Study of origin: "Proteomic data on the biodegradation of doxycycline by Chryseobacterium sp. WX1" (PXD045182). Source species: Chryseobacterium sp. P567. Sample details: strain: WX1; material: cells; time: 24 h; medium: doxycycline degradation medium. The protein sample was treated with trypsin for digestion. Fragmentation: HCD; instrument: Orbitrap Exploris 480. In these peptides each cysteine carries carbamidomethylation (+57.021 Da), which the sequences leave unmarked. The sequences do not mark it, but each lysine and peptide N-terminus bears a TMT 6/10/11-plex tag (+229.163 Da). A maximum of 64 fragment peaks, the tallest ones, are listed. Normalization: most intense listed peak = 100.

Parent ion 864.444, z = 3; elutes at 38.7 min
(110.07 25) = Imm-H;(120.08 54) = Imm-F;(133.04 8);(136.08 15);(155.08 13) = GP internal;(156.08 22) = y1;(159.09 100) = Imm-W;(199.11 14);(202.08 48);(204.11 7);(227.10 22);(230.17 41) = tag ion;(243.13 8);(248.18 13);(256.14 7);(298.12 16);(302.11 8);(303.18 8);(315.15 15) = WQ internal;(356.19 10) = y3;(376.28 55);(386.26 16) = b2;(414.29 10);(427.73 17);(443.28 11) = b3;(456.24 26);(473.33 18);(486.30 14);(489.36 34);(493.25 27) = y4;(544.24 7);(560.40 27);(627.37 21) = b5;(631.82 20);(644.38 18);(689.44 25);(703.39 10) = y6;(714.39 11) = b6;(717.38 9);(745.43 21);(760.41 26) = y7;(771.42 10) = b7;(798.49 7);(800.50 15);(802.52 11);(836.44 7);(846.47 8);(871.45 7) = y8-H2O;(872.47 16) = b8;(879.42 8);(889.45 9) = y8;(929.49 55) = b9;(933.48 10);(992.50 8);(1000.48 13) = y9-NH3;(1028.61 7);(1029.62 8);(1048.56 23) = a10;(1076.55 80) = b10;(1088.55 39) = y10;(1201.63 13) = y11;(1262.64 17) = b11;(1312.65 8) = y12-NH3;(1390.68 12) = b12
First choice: GVGPSSGTGFWQIAQEGPIHSLH
Estimated confidence: 0.99
Other contenders: none in contention
PTMs: only the fixed ones
Share of listed intensity explained: 55%
Bonds covered: 17 of 22
Source protein: Formimidoylglutamase (hutG, A0A411DI23)
Precursor neutral mass: 2590.310 Da
Termini: one end was not made by the enzyme